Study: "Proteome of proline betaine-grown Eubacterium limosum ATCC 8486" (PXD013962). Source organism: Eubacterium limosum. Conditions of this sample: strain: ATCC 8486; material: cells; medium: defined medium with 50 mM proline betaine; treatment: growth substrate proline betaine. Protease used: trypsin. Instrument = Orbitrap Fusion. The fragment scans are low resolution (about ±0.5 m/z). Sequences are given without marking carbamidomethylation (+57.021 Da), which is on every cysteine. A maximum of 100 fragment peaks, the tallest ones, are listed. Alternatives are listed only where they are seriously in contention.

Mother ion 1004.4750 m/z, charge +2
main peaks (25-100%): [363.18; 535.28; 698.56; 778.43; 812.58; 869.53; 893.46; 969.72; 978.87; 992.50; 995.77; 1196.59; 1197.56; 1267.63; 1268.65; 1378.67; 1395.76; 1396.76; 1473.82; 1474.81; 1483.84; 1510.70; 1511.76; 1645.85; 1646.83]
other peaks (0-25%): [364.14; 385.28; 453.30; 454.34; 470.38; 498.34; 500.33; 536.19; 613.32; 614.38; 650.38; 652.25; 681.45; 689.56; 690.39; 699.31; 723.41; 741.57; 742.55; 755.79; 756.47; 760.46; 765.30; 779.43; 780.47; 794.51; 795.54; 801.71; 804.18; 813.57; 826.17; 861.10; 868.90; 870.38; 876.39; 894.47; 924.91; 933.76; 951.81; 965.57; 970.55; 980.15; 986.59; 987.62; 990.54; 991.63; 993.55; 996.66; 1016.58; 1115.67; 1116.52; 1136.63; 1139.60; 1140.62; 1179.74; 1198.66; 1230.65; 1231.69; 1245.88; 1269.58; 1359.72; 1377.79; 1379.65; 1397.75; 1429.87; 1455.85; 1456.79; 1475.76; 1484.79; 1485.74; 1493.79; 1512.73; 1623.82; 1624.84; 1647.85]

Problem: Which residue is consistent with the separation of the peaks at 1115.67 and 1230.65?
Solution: The interval measures 114.98 and matches aspartate (D), residue mass 115.03.

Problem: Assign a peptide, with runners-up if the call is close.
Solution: AAELLDQAGFVDKDGDGMR (almost certain, 99%)

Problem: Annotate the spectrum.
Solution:
1196.59,y11
778.43,y7
1473.82,b14
535.28,y5
1646.83,b16 M+1
1645.85,b16
363.18,y3
1197.56,y11 M+1
1267.63,y12
893.46,y8
1474.81,b14 M+1
1378.67,y13-NH3
1268.65,y12 M+1
1510.70,y14
1395.76,y13
869.53,b9
1511.76,y14 M+1
995.77,p-H2O²⁺
812.58,b8 or y15²⁺
698.56,y13²⁺
1396.76,y13 M+1
992.50,y9
779.43,y7 M+1
689.56,y13-H2O²⁺
868.90,y16²⁺
933.76,y17²⁺
894.47,y8 M+1
1139.60,y10
1379.65,y13-NH3 M+1
650.38,y6
536.19,y5 M+1
993.55,y9 M+1
1230.65,b12
1140.62,y10 M+1
1016.58,b10
1623.82,y15
613.32,b6
364.14,y3 M+1
385.28,b4
1115.67,b11
1493.79,y14-NH3
1624.84,y15 M+1
1456.79,b14-NH3
741.57,b7
1116.52,b11 M+1
1231.69,b12 M+1
498.34,b5
870.38,b9 M+1
760.46,y7-H2O
1455.85,b14-H2O
723.41,b7-H2O
794.51,b8-H2O
614.38,b6 M+1
470.38,a5
876.39,y8-NH3

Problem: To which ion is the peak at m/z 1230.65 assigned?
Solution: The peak at m/z 1230.65 belongs to b12, i.e. the first 12 residues (AAELLDQAGFVD), charge 1+.

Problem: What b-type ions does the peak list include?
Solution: b4, b5, b6, b7, b9, b10, b11, b12, b14 and b16.

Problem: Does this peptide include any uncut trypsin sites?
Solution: Number missed: 1, directly after K13.